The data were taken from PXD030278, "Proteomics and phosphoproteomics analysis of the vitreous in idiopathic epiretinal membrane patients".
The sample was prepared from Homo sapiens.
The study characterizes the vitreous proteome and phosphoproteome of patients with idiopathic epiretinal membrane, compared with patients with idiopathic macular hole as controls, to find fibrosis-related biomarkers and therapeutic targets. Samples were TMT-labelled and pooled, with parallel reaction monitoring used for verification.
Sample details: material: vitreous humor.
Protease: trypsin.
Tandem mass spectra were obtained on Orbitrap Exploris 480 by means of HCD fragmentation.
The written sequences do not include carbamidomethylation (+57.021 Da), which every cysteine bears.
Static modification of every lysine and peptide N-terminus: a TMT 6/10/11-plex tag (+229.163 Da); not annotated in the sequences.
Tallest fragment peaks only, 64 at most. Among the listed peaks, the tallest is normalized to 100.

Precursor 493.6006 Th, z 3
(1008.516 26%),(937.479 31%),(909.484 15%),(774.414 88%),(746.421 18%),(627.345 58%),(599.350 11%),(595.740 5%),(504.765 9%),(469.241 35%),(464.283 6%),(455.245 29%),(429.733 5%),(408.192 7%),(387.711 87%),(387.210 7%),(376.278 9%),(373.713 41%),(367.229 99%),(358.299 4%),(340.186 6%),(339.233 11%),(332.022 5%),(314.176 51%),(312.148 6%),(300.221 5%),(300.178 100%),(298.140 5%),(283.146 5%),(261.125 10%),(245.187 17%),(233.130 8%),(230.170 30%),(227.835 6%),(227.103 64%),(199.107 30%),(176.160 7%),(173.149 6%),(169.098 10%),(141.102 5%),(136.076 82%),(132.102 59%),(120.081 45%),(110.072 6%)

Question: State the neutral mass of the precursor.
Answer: Take the m/z, subtract 1.00728, multiply what remains by 3, and you get 1477.780 Da.

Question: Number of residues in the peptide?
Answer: Its length is 10 residues.

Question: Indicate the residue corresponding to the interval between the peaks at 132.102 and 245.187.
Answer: Gap: 113.085 | Match: leucine or isoleucine (L/I) | Residue mass: 113.084

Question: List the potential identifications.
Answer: HPYFYAPELL
Probability correct: 99%

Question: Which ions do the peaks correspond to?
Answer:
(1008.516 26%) b6,(937.479 31%) b5,(909.484 15%) a5,(774.414 88%) b4,(746.421 18%) a4,(627.345 58%) b3,(599.350 11%) a3,(595.740 5%) ?,(504.765 9%) b6^2,(469.241 35%) b5^2,(464.283 6%) b2,(455.245 29%) ?,(429.733 5%) ?,(408.192 7%) int. PYF,(387.711 87%) b4^2,(387.210 7%) ?,(376.278 9%) ?,(373.713 41%) ?,(367.229 99%) b1,(358.299 4%) ?,(340.186 6%) int. PEL,(339.233 11%) a1,(332.022 5%) ?,(314.176 51%) b3^2,(312.148 6%) ?,(300.221 5%) ?,(300.178 100%) ?,(298.140 5%) int. APE,(283.146 5%) ?,(261.125 10%) int. PY,(245.187 17%) y2,(233.130 8%) int. PY-CO,(230.170 30%) intact tag,(227.835 6%) ?,(227.103 64%) int. PE,(199.107 30%) int. PE-CO,(176.160 7%) ?,(173.149 6%) ?,(169.098 10%) int. AP,(141.102 5%) int. AP-CO,(136.076 82%) immonium Y,(132.102 59%) y1,(120.081 45%) immonium F,(110.072 6%) immonium H

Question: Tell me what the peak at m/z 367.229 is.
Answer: Assignment for m/z 367.229: b1, i.e. the first residue (H), charge 1+.